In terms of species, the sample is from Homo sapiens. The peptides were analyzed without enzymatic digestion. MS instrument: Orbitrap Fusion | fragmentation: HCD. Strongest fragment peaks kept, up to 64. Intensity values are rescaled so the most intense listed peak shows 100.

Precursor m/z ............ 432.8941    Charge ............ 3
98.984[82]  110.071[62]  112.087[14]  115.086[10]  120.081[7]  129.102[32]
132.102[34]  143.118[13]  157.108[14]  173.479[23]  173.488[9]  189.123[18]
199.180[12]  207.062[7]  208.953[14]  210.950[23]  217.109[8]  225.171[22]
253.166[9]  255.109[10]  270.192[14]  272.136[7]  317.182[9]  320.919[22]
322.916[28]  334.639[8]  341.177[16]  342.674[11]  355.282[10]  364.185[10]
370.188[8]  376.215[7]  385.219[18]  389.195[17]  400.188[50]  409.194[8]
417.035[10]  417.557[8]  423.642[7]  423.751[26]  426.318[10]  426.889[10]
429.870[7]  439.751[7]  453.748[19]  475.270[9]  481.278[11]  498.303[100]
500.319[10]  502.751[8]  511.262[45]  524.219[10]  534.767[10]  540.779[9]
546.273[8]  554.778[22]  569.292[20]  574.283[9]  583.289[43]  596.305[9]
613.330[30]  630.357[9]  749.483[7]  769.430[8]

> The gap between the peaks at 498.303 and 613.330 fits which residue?
A gap of 115.027 fits aspartate (D), residue mass 115.027.

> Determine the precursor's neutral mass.
Multiplying (m/z − 1.00728) by 3 gives a neutral mass of 1295.660 Da.

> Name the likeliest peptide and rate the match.
RLLDDRHDSGL (firm)

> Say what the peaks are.
110.071 imm. H, 112.087 imm. R-NH3, 132.102 y_1, 189.123 y_2, 253.166 b_2-NH3, 270.192 b_2, 272.136 int. DR, 342.674 y_6^2, 355.282 a_3, 376.215 b_6-H2O^2, 385.219 b_6^2, 400.188 y_7^2, 409.194 int. DRH, 426.889 precursor-H2O^3, 453.748 b_7^2, 481.278 b_4-NH3, 498.303 b_4, 502.751 b_8-NH3^2, 511.262 b_8^2, 524.219 int. DDRH, 554.778 b_9^2, 574.283 b_10-H2O^2, 583.289 b_10^2, 596.305 b_5-NH3, 613.330 b_5, 769.430 b_6

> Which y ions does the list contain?
y1, y2, y6 and y7.

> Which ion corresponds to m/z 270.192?
m/z 270.192: b_2, the first 2 residues (RL), charge 1+.

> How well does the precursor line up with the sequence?
m/z calculated: 432.8933. Resulting error: +1.7 ppm.